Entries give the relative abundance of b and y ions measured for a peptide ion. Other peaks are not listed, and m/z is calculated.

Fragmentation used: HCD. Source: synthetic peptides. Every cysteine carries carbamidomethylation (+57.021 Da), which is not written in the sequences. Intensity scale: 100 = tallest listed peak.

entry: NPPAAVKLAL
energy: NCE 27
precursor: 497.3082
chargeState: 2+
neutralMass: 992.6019
mass: [132.102,203.139,212.103,309.156,316.223,380.193,391.760,431.761,440.287,444.318,451.230,543.386,550.298,614.424,678.393,685.461,782.513,791.477,862.515]
i: [11,10,28,6,2,2,74,4,100,10,2,9,3,15,1,16,93,3,3]
annotation: ["y(1)","y(2)","b(2)","b(3)","y(3)","b(4)","y(8)(2+)","b(9)(2+)","y(9)(2+)","y(4)","b(5)","y(5)","b(6)","y(6)","b(7)","y(7)","y(8)","b(8)","b(9)"]

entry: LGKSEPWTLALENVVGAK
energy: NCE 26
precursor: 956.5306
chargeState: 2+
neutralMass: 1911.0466
mass: [147.113,218.150,275.171,299.208,374.240,386.240,515.282,587.351,699.393,716.394,769.914,798.414,829.478,871.478,883.478,899.462,899.989,900.515,1012.546,1013.599,1083.583,1114.647,1196.667,1300.726,1325.710,1397.779,1526.821,1613.853,1637.890]
i: [3,2,20,18,15,16,87,11,8,11,3,10,16,25,10,12,12,43,17,18,14,17,6,4,3,100,9,13,3]
annotation: ["y(1)","y(2)","y(3)","b(3)","y(4)","b(4)","b(5)","y(6)","y(13)(2+)","y(7)","b(14)(2+)","b(7)","y(8)","y(16)(2+)","b(17)(2+)","b(8)","y(17)(2+)","y(9)","b(9)","y(10)","b(10)","y(11)","b(11)","y(12)","b(12)","y(13)","y(14)","y(15)","b(15)"]

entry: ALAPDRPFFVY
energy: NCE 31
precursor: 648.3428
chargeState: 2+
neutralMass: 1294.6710
mass: [182.081,185.128,256.166,281.150,434.737,508.272,520.764,624.346,672.339,828.440,868.468,943.467,1015.536,1040.520,1111.557,1114.604]
i: [48,100,22,21,1,5,8,4,1,5,9,3,36,68,29,13]
annotation: ["y(1)","b(2)","b(3)","y(2)","b(8)(2+)","b(9)(2+)","y(8)(2+)","b(6)","y(5)","y(6)","b(8)","y(7)","b(9)","y(8)","y(9)","b(10)"]

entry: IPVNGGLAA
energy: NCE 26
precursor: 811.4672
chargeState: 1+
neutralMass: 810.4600
mass: [161.092,211.144,274.176,310.213,331.198,388.219,424.255,481.277,502.262,538.298,601.330,651.382,698.383,722.420]
i: [2,24,2,13,1,2,46,28,31,99,6,100,95,84]
annotation: ["y(2)","b(2)","y(3)","b(3)","y(4)","y(5)","b(4)","b(5)","y(6)","b(6)","y(7)","b(7)","y(8)","b(8)"]

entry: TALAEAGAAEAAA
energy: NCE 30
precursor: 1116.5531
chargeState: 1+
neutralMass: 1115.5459
mass: [173.092,286.176,357.213,486.256,557.293,614.314,685.352,756.389,885.431,956.468]
i: [16,38,42,32,47,57,100,63,46,16]
annotation: ["b(2)","b(3)","b(4)","b(5)","b(6)","b(7)","b(8)","b(9)","b(10)","b(11)"]

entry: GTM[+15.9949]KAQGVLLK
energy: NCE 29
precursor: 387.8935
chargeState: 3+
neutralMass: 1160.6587
mass: [147.113,159.076,187.144,253.126,260.197,306.112,329.218,373.281,395.200,428.784,434.207,472.349,502.302,505.244,508.284,529.371,552.826,633.302,657.429,690.324,728.466,789.392,856.561,902.476]
i: [74,37,5,2,54,2,1,57,1,30,4,11,100,6,2,60,3,4,17,8,45,5,7,2]
annotation: ["y(1)","b(2)","y(3)(2+)","b(5)(2+)","y(2)","b(3)","y(6)(2+)","y(3)","b(8)(2+)","y(8)(2+)","b(4)","y(4)","y(9)(2+)","b(5)","b(10)(2+)","y(5)","y(10)(2+)","b(6)","y(6)","b(7)","y(7)","b(8)","y(8)","b(9)"]

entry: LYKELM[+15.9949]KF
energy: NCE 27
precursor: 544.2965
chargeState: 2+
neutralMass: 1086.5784
mass: [166.086,277.155,294.181,397.709,405.250,406.223,441.217,461.757,487.754,534.292,554.301,647.376,683.343,794.412,811.438,922.507,974.502]
i: [16,28,22,8,3,58,12,19,56,12,11,12,33,23,100,7,25]
annotation: ["y(1)","b(2)","y(2)","b(6)(2+)","b(3)","y(6)(2+)","y(3)","b(7)(2+)","y(7)(2+)","b(4)","y(4)","b(5)","y(5)","b(6)","y(6)","b(7)","y(7)"]

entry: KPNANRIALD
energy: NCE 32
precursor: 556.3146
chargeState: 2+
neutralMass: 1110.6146
mass: [226.155,247.129,341.193,433.254,489.796,492.267,701.394,772.431,865.500,886.474,983.527]
i: [9,6,3,16,19,19,7,17,4,40,100]
annotation: ["b(2)","y(2)","b(6)(2+)","b(8)(2+)","b(9)(2+)","y(9)(2+)","y(6)","y(7)","b(8)","y(8)","y(9)"]

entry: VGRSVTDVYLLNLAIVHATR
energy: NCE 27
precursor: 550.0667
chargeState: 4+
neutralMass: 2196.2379
mass: [175.119,242.635,276.167,292.169,300.677,347.204,348.711,358.190,369.893,384.230,407.587,407.725,440.772,461.942,484.263,489.256,497.793,499.299,545.798,554.335,583.331,600.346,610.877,659.362,692.409,696.415,715.373,741.943,767.452,799.457,814.442,880.536,977.505,994.579,1090.589,1107.663]
i: [2,3,3,2,1,8,5,24,3,16,4,16,16,7,22,18,54,4,13,100,29,5,55,1,35,27,56,2,29,2,55,8,33,7,9,2]
annotation: ["y(1)","y(4)(2+)","y(2)","y(5)(2+)","b(6)(2+)","y(3)","y(6)(2+)","b(7)(2+)","y(10)(3+)","y(7)(2+)","y(11)(3+)","b(8)(2+)","y(8)(2+)","y(12)(3+)","y(4)","b(9)(2+)","y(9)(2+)","b(5)","b(10)(2+)","y(10)(2+)","y(5)","b(6)","y(11)(2+)","b(12)(2+)","y(12)(2+)","y(6)","b(7)","y(13)(2+)","y(7)","y(14)(2+)","b(8)","y(8)","b(9)","y(9)","b(10)","y(10)"]

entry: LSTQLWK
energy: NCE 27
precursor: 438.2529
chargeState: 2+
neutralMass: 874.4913
mass: [147.113,201.123,333.192,338.195,381.711,430.230,446.276,574.335,675.382,729.393,762.414]
i: [17,24,15,3,2,5,13,18,64,2,100]
annotation: ["y(1)","b(2)","y(2)","y(5)(2+)","y(6)(2+)","b(4)","y(3)","y(4)","y(5)","b(6)","y(6)"]

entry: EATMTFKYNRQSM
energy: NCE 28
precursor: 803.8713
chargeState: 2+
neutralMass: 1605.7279
mass: [150.058,237.090,302.135,365.149,433.175,463.729,521.250,534.223,537.263,587.787,621.800,635.293,653.308,681.291,685.830,703.831,729.346,739.350,798.356,926.451,972.450,1073.520,1174.567,1242.594,1305.608,1370.652,1406.656]
i: [5,4,38,5,12,5,9,14,5,25,11,36,32,4,14,66,32,32,100,63,9,62,58,5,17,4,5]
annotation: ["y(1)","y(2)","b(3)","y(3)","b(4)","y(7)(2+)","y(4)","b(5)","y(8)(2+)","y(9)(2+)","b(10)(2+)","y(5)","y(10)(2+)","b(6)","b(11)(2+)","y(11)(2+)","b(12)(2+)","y(12)(2+)","y(6)","y(7)","b(8)","y(8)","y(9)","b(10)","y(10)","b(11)","y(11)"]

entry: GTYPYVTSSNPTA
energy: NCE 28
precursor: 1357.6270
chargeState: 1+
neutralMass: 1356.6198
mass: [288.155,402.198,677.310,681.324,776.378,782.372,956.436,1036.495,1070.479,1199.558,1268.579]
i: [99,37,79,61,32,26,38,100,63,19,19]
annotation: ["y(3)","y(4)","y(7)","b(6)","y(8)","b(7)","b(9)","y(10)","b(10)","y(11)","b(12)"]

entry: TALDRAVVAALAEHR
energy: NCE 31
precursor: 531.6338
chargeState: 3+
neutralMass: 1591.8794
mass: [156.593,173.092,175.119,256.632,286.176,312.178,313.174,314.674,348.693,364.208,384.212,413.743,433.746,441.220,449.261,484.780,512.258,541.322,557.304,596.849,625.342,628.341,654.363,696.379,710.905,727.410,746.423,767.416,826.478,866.484,897.515,968.552,1081.636,1281.716]
i: [2,21,15,10,2,34,30,7,16,19,16,20,6,31,24,11,100,3,2,5,56,14,14,48,56,48,16,42,28,9,22,34,3,1]
annotation: ["y(2)(2+)","b(2)","y(1)","y(4)(2+)","b(3)","y(2)","y(5)(2+)","b(6)(2+)","y(6)(2+)","b(7)(2+)","y(7)(2+)","b(8)(2+)","y(8)(2+)","y(3)","b(9)(2+)","b(10)(2+)","y(4)","b(11)(2+)","b(5)","y(11)(2+)","y(5)","b(6)","y(12)(2+)","y(6)","y(13)(2+)","b(7)","y(14)(2+)","y(7)","b(8)","y(8)","b(9)","b(10)","b(11)","b(13)"]